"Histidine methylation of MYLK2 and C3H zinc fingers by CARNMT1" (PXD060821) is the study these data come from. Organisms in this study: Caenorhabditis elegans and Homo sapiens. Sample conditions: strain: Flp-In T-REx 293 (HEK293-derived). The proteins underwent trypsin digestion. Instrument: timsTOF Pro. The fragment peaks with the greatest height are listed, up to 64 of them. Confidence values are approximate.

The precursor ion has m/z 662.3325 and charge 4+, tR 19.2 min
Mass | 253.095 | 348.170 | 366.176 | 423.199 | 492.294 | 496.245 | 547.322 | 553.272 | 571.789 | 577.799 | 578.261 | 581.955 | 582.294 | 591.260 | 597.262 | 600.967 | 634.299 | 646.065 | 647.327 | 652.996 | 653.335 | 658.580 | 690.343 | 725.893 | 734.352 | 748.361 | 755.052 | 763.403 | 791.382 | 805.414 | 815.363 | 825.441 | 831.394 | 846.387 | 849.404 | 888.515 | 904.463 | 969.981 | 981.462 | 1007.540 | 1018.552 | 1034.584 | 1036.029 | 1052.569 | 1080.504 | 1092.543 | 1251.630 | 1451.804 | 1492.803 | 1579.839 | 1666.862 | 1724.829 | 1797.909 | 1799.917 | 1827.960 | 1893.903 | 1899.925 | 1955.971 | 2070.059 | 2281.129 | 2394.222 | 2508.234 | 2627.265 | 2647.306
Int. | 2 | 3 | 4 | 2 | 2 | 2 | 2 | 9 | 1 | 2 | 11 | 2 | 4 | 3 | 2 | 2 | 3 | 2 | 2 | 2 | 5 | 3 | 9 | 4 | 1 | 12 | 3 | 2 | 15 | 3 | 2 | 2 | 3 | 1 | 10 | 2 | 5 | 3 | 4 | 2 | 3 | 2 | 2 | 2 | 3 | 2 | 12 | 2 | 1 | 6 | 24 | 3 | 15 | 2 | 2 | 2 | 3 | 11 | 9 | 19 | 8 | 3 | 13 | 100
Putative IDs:
#1 HDIPDLGTMSEAKPHLITHGFSSR (prob. 99%)
Elemental formula: C115H180N34O36S; Share of listed intensity explained: 46%; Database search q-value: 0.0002; From protein: U3 small nucleolar ribonucleoprotein protein IMP4 (IMP4, Q96G21); Species: Homo sapiens; Stretches of unproven order: H1-D2, A12-P14, H15-L16, F21-R24
Interpreted peaks: y15+ at 1666.86, y21+ at 2281.13, y7+ at 791.38, y16+ at 1797.91, b7+ at 748.36, y18+ at 1955.97, b5+ at 578.26, b8+ at 849.40, y5+ at 553.27, y6+ at 690.34, y22+ at 2394.22, y14+ at 1579.84, y8+ at 904.46, y13++ at 725.89, b3+ at 366.18, b3-H2O+ at 348.17, b8-H2O+ at 831.39, b16-H2O+ at 1724.83, b18-H2O++ at 969.98, b2+ at 253.10, b18+++ at 653.00, y10++ at 577.80, y4+ at 496.25, y20++ at 1092.54